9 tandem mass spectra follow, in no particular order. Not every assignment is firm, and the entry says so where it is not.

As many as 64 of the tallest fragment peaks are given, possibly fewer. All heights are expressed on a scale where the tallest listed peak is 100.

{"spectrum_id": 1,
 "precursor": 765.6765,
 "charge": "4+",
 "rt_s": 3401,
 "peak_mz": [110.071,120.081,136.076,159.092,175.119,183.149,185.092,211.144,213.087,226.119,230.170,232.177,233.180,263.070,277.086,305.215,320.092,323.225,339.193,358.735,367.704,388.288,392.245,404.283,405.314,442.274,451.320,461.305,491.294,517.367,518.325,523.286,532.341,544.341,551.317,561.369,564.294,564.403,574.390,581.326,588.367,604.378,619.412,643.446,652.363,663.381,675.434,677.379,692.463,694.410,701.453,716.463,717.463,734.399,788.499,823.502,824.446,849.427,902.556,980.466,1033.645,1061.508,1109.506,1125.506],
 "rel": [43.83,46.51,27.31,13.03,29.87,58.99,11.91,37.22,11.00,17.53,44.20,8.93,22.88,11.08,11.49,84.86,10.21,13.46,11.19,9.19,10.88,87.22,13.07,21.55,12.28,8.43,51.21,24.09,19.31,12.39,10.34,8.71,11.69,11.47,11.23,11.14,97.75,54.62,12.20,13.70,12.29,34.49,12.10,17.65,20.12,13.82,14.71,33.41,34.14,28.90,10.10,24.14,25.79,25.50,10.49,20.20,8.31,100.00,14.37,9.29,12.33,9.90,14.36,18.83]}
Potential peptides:
* [TMTpro]-SGDLGDM[Oxidation]EPLK[TMTpro]GTTPLMQK[TMTpro]I	0.98
Calculated mass: 3058.6864 Da
Bonds covered: 10 of 19
Taxon: Homo sapiens
What each peak is: whole tag at 305.215, internal GDM[Oxidation] at 320.092, b1 at 392.245, b3 at 564.294, y2 at 564.403, internal PLK[TMTpro] at 643.446, y3-NH3 at 675.434, b4 at 677.379, y3 at 692.463, b5 at 734.399, y4 at 823.502, b6 at 849.427, internal PLK[TMTpro]GTT at 902.556, y6 at 1033.645, b8-CH4SO at 1061.508, b8 at 1125.506

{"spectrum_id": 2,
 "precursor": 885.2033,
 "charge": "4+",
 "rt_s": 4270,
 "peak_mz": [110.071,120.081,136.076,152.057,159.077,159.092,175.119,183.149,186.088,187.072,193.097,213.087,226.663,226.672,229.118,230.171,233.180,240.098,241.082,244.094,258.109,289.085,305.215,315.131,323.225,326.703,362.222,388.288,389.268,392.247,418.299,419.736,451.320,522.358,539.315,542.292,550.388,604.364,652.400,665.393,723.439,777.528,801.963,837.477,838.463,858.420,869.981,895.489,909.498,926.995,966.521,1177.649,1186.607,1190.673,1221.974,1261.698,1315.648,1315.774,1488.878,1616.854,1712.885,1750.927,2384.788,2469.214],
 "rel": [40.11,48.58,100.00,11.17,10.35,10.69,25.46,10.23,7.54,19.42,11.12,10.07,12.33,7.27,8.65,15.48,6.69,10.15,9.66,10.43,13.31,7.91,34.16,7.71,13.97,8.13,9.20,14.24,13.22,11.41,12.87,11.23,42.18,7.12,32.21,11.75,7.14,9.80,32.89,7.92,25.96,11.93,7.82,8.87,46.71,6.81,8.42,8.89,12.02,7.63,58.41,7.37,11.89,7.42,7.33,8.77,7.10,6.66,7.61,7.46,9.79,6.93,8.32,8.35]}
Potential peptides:
* [TMTpro]-SFLADAGYGEQELDANSALM[Oxidation]ELDK[TMTpro]GLR	0.90
Calculated mass: 3536.7954 Da
Bonds covered: 12 of 26
Taxon: Homo sapiens
What each peak is: imm. F at 120.081, imm. Y at 136.076, internal SA at 159.077, y1 at 175.119, internal AN at 186.088, internal AD at 187.072, internal LD at 229.118, internal EQ-H2O at 240.098, internal DAG at 244.094, internal EQ at 258.109, whole tag at 305.215, internal GEQ at 315.131, y4^2+ at 389.268, b1 at 392.247, b2 at 539.315, b3 at 652.400, b4 at 723.439, y4 at 777.528, b5 at 838.463, b6 at 909.498, y14^2+ at 926.995, b7 at 966.521, b9 at 1186.607, b10 at 1315.648, y11-CH4SO at 1488.878

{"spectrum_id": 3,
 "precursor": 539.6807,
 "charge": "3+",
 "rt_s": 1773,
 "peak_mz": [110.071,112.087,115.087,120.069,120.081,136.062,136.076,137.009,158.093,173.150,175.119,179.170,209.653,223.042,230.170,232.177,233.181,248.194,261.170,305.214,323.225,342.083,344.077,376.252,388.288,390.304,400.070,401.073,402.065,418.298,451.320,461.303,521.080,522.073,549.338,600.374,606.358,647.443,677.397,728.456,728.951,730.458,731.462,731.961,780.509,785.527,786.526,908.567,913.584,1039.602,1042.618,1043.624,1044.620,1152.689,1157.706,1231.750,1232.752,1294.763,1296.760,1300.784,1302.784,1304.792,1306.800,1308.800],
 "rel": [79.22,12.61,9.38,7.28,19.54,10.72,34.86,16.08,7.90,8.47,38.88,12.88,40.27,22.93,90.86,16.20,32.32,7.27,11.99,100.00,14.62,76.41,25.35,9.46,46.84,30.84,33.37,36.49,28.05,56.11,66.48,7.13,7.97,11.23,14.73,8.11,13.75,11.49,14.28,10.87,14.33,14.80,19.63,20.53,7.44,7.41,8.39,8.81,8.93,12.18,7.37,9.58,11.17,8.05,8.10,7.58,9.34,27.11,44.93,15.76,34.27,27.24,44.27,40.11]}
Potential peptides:
* [TMTpro]-LMGAGK[TMTpro]K[TMTpro]	0.90
Calculated mass: 1616.0265 Da
Bonds covered: 5 of 6
Taxon: Homo sapiens
What each peak is: whole tag at 305.214, a1 at 390.304, b1 at 418.298, y1 at 451.320, b2 at 549.338, y6^2+ at 600.374, b3 at 606.358, b4 at 677.397

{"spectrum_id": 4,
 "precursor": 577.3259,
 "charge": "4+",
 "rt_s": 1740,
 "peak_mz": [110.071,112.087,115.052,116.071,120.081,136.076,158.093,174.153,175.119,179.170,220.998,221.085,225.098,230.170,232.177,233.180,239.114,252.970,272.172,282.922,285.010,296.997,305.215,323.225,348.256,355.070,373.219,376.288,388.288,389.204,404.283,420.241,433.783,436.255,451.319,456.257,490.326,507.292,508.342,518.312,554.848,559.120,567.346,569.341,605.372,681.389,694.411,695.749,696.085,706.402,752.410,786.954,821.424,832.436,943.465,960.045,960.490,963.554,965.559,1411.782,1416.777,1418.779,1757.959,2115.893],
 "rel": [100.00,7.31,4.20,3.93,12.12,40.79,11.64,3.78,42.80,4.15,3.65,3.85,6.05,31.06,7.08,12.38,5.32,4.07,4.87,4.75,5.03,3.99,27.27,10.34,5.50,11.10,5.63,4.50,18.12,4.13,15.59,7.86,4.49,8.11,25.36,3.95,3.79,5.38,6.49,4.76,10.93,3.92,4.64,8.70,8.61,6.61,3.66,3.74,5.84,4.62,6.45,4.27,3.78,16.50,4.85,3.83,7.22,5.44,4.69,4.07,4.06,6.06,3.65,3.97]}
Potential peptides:
* [TMTpro]-K[TMTpro]EIETHQGQEMLVR	0.99
Calculated mass: 2305.2709 Da
Bonds covered: 8 of 13
Taxon: Homo sapiens
What each peak is: imm. H at 110.071, imm. R-NH3 at 112.087, y1-NH3 at 158.093, y1 at 175.119, whole tag at 305.215, b2^2+ at 433.783, b3^2+ at 490.326, y4 at 518.312, b4^2+ at 554.848, b5^2+ at 605.372, y7 at 832.436, y8-NH3 at 943.465, y8 at 960.490

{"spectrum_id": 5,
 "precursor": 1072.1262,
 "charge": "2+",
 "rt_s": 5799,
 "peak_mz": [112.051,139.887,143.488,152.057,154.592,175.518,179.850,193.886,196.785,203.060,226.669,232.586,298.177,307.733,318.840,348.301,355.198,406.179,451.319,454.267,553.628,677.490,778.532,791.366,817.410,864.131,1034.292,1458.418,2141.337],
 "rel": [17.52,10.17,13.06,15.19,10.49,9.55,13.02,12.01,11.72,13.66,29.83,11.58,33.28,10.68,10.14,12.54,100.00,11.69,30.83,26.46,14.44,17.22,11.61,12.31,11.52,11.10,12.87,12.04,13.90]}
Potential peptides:
* [Acetyl]-AALGVLESDLPSAVTLLK[TMTpro]	0.90
Calculated mass: 2142.2472 Da
Bonds covered: 6 of 17
Taxon: Homo sapiens
What each peak is: b3 at 298.177, b4 at 355.198, y1 at 451.319, b5 at 454.267, y3 at 677.490, y4 at 778.532

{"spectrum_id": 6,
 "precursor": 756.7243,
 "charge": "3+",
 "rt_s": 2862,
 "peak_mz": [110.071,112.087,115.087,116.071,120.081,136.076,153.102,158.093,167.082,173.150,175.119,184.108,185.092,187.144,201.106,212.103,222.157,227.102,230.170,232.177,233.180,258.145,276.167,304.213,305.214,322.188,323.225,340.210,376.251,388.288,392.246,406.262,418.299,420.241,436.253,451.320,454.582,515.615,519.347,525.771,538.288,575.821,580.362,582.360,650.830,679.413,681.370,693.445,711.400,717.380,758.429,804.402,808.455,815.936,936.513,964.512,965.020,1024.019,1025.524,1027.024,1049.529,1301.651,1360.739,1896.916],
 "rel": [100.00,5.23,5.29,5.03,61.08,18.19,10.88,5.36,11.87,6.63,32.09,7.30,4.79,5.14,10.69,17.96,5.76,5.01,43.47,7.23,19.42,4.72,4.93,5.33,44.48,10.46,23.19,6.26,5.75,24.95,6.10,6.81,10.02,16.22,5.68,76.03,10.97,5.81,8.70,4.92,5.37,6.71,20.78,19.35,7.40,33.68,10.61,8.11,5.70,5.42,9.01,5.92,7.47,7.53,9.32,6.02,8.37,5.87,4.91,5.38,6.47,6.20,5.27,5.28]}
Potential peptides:
* [TMTpro]-MDRNVEM[Oxidation]FMTIEK[TMTpro]	0.50
* [TMTpro]-MDRNVEMFM[Oxidation]TIEK[TMTpro]	0.40
Taxon: Homo sapiens
What each peak is (top candidate): imm. R-NH3 at 112.087, imm. F at 120.081, whole tag at 305.214, b1 at 436.253, y1 at 451.320, y2 at 580.362, y3 at 693.445, b4-NH3 at 804.402, b6 at 1049.529

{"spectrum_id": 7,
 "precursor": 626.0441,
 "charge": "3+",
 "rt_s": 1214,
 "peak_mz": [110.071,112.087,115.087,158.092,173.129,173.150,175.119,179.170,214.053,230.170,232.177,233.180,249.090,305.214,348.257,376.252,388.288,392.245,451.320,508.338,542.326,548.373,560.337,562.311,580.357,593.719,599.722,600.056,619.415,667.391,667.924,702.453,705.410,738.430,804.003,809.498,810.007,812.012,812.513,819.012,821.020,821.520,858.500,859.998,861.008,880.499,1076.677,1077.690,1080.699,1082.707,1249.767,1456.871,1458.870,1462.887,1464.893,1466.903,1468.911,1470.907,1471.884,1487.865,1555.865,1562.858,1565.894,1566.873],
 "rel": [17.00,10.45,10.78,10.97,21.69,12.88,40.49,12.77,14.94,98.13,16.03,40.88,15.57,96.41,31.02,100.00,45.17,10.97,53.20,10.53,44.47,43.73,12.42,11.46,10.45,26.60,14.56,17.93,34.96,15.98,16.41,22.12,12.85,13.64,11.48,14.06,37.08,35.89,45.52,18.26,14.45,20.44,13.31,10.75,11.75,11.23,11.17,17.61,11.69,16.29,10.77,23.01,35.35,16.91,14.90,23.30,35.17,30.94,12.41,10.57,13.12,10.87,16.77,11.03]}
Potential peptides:
* [TMTpro]-SK[TMTpro]TAAAASEK[TMTpro]	0.90
Calculated mass: 1875.1247 Da
Bonds covered: 6 of 9
Taxon: Homo sapiens
What each peak is: whole tag at 305.214, b1 at 392.245, y1 at 451.320, y2 at 580.357, y3 at 667.391, y4 at 738.430, y6 at 880.499

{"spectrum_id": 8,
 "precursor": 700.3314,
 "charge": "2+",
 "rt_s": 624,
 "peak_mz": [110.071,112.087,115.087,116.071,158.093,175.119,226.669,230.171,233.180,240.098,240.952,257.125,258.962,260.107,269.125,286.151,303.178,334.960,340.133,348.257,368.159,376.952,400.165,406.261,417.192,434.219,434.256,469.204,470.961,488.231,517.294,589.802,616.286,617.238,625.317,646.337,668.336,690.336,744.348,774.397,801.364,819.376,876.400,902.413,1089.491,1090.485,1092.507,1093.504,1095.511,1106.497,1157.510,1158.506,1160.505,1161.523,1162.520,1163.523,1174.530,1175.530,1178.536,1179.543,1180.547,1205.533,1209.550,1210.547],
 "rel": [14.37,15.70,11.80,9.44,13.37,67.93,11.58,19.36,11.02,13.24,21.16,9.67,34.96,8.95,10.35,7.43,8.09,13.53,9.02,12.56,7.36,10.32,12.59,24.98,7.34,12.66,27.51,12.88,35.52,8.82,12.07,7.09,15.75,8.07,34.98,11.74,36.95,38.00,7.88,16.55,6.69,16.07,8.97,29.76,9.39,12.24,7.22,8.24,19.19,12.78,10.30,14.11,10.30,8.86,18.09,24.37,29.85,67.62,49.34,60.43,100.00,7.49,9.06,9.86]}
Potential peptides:
* [TMTpro]-EM[Oxidation]EQQMQR	0.99
Calculated mass: 1398.6556 Da
Bonds covered: 6 of 7
Taxon: Homo sapiens
What each peak is: imm. R-NH3 at 112.087, y1-NH3 at 158.093, y1 at 175.119, y2-NH3 at 286.151, y2 at 303.178, a1 at 406.261, y3-NH3 at 417.192, y3 at 434.219, b1 at 434.256, b2-CH4SO at 517.294, b3-CH4SO at 646.337, prec-CH4SO^2+ at 668.336, y5 at 690.336, b4-CH4SO at 774.397, y6-H2O at 801.364, y6 at 819.376, y7-CH4SO at 902.413

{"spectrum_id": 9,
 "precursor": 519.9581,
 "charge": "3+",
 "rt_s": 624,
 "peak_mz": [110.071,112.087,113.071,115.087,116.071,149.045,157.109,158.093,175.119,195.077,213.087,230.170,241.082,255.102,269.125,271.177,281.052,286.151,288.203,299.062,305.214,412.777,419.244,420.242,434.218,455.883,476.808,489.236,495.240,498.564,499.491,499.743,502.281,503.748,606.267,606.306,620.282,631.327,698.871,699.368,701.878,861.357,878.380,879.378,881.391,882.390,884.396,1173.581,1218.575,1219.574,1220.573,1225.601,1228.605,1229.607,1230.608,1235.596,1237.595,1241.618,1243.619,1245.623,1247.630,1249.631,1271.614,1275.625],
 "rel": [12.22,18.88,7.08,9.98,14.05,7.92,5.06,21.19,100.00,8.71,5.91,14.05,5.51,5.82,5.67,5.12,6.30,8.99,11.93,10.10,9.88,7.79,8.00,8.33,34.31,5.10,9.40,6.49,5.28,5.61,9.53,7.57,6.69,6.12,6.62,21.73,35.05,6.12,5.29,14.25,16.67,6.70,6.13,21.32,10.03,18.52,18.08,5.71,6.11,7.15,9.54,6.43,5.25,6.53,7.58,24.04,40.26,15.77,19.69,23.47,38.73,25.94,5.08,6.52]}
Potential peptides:
* [TMTpro]-SK[TMTpro]QACQER	0.90
Calculated mass: 1556.8590 Da
Bonds covered: 3 of 7
Taxon: Homo sapiens
What each peak is: imm. R-NH3 at 112.087, y1-H2O at 157.109, y1-NH3 at 158.093, y1 at 175.119, y2-H2O at 286.151, whole tag at 305.214, b2^2+ at 412.777, b3^2+ at 476.808, y5 at 606.267

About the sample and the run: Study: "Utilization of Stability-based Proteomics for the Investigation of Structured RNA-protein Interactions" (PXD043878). Sample origin: Homo sapiens. Sample details: strain: LNCaP; material: nuclear lysate. The digestion used trypsin. Acquired on Orbitrap Exploris 480 with HCD.